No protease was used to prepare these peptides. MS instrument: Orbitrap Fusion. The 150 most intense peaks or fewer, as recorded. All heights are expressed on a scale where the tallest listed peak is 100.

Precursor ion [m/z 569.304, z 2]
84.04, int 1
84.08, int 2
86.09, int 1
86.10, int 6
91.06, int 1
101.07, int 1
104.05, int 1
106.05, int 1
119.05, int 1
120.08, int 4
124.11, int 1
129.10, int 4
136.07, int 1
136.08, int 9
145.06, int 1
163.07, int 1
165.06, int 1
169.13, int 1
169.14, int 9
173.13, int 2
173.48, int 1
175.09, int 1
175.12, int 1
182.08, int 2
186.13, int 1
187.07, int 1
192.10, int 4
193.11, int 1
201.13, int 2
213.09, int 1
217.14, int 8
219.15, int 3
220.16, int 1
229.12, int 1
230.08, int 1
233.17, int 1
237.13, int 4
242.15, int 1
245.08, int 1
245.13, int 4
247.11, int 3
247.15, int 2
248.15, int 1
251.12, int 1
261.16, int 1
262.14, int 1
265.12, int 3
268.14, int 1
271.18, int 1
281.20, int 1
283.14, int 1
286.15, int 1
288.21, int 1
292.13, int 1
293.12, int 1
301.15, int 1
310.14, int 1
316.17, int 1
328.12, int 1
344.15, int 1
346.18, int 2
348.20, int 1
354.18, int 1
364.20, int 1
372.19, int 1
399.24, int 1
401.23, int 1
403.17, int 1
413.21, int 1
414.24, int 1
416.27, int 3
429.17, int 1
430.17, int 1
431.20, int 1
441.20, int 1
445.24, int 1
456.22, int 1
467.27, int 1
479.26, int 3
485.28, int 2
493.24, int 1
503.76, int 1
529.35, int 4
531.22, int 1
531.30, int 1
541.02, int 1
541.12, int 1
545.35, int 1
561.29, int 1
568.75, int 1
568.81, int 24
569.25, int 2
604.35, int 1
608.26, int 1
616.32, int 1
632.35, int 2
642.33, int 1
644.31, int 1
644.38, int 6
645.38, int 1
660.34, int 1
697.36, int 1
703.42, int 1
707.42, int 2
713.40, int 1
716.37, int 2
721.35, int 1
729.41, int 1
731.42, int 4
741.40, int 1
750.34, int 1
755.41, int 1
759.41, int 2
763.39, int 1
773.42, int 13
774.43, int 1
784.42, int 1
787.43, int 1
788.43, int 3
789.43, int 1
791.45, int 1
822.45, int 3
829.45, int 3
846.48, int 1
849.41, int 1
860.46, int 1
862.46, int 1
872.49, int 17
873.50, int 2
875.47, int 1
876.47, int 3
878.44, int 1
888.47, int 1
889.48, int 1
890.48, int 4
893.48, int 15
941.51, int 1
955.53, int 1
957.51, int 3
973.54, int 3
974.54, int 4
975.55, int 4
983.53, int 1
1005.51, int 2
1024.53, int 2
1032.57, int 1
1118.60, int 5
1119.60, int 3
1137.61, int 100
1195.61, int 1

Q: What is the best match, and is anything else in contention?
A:
- LMADGKIFVGS 0.99

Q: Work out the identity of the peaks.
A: immonium K-NH3 = 84.08; immonium L/I = 86.10; immonium M = 104.05; y1 = 106.05; immonium F = 120.08; y2-H2O = 145.06; y2 = 163.07; a2 = 217.14; b2 = 245.13; y3 = 262.14; internal-DGK = 301.15; b3 = 316.17; internal-ADGK = 372.19; internal-DGKI = 414.24; b4 = 431.20; y10-H2O²⁺ = 503.76; b6 = 616.32; y7 = 707.42; b7 = 729.41; y8 = 822.45; y9-H2O = 875.47; b8 = 876.47; y9 = 893.48; b9 = 975.55; y10 = 1024.53; b10 = 1032.57; p = 1137.61
Looks chimeric with: YTVEDIQRL [z=2] - b2 = 265.12; y2 = 288.21; y3 = 416.27; b4 = 493.24; y4 = 529.35; b5 = 608.26; y5 = 644.38; b6 = 721.35; y6 = 773.42; b7 = 849.41; y7 = 872.49; y8 = 973.54; b8 = 1005.51